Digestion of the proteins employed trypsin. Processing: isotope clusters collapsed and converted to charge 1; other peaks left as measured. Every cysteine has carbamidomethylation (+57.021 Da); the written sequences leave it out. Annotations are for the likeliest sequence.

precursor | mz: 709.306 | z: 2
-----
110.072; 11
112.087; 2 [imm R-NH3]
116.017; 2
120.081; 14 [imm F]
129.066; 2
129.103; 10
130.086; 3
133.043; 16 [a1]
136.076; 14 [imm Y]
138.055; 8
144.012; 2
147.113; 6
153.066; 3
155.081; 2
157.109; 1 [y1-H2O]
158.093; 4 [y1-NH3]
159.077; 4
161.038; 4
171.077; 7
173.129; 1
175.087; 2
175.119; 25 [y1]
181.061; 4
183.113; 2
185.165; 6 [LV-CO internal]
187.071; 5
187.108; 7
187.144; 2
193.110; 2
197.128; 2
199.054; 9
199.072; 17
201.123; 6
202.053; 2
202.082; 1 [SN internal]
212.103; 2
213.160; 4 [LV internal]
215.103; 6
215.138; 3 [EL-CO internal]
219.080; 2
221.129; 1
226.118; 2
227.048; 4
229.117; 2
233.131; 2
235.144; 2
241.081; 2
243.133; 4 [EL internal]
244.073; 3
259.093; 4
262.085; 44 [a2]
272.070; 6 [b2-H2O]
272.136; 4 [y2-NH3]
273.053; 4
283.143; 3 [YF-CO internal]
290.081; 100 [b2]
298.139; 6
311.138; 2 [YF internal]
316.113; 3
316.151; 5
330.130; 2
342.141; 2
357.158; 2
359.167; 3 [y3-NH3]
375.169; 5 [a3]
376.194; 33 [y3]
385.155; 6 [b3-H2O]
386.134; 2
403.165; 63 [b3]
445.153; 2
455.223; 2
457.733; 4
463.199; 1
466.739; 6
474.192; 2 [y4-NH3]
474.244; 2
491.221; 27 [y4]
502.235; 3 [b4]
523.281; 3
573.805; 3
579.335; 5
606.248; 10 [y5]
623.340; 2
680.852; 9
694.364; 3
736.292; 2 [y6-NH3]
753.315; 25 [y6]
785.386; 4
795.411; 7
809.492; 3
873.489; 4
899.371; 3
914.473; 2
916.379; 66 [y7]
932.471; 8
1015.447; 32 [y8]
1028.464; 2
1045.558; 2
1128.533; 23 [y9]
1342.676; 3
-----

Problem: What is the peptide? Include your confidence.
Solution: CELVYFDDSNR
Conf.: 0.99
Alternative assignments: none in contention

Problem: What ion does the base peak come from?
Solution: Ion b2 is the peak at m/z 290.081: the first 2 residues (CE), charge 1+.

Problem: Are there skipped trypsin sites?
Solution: Count: 0.

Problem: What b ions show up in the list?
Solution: b2, b3 and b4.

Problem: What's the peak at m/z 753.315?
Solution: The signal at m/z 753.315 corresponds to y6, namely the last 6 residues (FDDSNR), charge 1+.